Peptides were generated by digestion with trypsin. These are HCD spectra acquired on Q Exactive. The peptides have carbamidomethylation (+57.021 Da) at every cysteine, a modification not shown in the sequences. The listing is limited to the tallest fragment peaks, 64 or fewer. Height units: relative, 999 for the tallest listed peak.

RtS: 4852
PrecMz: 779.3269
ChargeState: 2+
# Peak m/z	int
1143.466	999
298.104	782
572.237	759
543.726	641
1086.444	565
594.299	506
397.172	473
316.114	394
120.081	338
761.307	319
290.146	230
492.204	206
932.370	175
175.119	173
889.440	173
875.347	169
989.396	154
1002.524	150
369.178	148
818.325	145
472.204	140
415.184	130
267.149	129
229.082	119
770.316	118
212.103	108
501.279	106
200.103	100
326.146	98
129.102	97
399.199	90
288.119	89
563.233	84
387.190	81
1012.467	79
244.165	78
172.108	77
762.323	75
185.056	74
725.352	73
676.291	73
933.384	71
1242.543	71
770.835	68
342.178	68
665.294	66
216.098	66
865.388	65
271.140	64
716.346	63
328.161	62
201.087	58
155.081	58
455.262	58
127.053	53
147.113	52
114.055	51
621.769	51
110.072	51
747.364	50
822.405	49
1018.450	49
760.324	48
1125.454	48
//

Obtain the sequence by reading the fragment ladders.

Precursor at m/z 779.3269 and 2+, hence neutral mass 1556.639 Da.

y ladder, starting at 19.018 for water plus a proton, read from the C-terminus:
y1 175.119: +156.101 = R
y2 290.146: +115.027 = D
y4 492.204: +202.058 = maybe A + M, or D + S; order not shown
y ion 761.307: +269.103 = an unresolved gap
y ion 818.325: +57.018 = G
y ion 875.347: +57.022 = G
y ion 932.370: +57.023 = G
y ion 989.396: +57.026 = G
y ion 1086.444: +97.048 = P
y ion 1143.466: +57.022 = G
y ion 1242.543: +99.077 = V
Last y ion to MH+: 315.10 = maybe E + W; order not shown

Take a proton (1.007) as the start and read the b series from the N-terminus:
b1 114.055: +113.048 = A with the terminal +42.01
b2 229.082: +115.027 = D
b3 316.114: +87.032 = S
b4 415.184: +99.070 = V
b5 472.204: +57.020 = G

Combined: (ac)-ADSVGPGGGG[gap 269.103][gap 202.058]DR. These steps give only the mass of each gap.

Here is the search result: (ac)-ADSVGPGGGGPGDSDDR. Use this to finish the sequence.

- PGD: calculated 269.101, observed 269.103
- SD: calculated 202.059, observed 202.058
Calculated mass 1556.634 Da; observed 1556.639 Da.

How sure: near certain, 99%
Peak identities: 175.119 -> y1+, 290.146 -> y2+, 492.204 -> y4+, 761.307 -> y7+, 818.325 -> y8+, 875.347 -> y9+, 932.370 -> y10+, 989.396 -> y11+, 1086.444 -> y12+, 543.726 -> y12++, 1143.466 -> y13+, 572.237 -> y13++, 1242.543 -> y14+, 621.769 -> y14++, 665.294 -> y15++, 114.055 -> b1+, 229.082 -> b2+, 316.114 -> b3+, 415.184 -> b4+, 472.204 -> b5+, 1125.454 -> y13-H2O+, 563.233 -> y13-H2O++, 298.104 -> b3-H2O+, 397.172 -> b4-H2O+, 201.087 -> a2+, 288.119 -> a3+, 387.190 -> a4+, 770.316 -> p-H2O++, 155.081 -> GP internal, 212.103 -> GPG internal, 326.146 -> PGGGG internal